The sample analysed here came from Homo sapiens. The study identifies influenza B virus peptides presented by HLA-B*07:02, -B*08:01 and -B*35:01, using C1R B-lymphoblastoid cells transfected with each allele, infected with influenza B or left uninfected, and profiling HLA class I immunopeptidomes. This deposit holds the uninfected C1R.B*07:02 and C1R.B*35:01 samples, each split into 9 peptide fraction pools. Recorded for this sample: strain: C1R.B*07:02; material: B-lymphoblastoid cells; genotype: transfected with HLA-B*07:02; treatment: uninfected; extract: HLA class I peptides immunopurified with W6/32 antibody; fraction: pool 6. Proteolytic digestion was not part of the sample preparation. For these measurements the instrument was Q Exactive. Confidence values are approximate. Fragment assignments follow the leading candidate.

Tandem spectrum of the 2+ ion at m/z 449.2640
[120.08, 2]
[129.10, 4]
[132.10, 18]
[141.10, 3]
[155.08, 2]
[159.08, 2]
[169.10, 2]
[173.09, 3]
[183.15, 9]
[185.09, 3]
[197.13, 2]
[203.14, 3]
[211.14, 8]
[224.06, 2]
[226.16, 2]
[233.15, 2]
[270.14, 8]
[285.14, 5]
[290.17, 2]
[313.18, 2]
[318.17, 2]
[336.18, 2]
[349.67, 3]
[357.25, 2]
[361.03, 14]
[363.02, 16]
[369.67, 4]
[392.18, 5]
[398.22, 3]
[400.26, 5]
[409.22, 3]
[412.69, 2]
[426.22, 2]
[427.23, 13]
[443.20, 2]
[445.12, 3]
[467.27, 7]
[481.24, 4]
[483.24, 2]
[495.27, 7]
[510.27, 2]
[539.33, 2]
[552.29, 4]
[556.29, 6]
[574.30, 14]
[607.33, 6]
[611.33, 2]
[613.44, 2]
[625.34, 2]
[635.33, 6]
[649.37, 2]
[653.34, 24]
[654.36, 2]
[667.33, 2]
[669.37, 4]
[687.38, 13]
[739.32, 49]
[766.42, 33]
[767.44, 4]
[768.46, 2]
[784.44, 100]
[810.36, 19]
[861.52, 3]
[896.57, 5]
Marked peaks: y1 = 132.10, y2 = 233.15, y3 = 290.17, y4 = 427.23, y5 = 574.30, y6 = 687.38, y7 = 784.44, b2 = 211.14, b7 = 766.42, y4-18 = 409.22, y5-18 = 556.29, y6-18 = 669.37, a2 = 183.15, int. GT = 159.08, int. FH = 285.14, int. LFH = 398.22, int. FHGT = 443.20, int. PLFH = 495.27, int. PLFHG = 552.29, int. PLFHGT = 653.34, immonium F = 120.08
Suggested sequence: IPLFHGTL
Probability: 0.99
PTMs: none; Theoretical neutral mass: 896.5120 Da; Matched intensity: 55%; Cleavages seen: 7 of 7; Taxon: Homo sapiens; Precursor neutral mass: 896.513 Da; Order taken from the database: none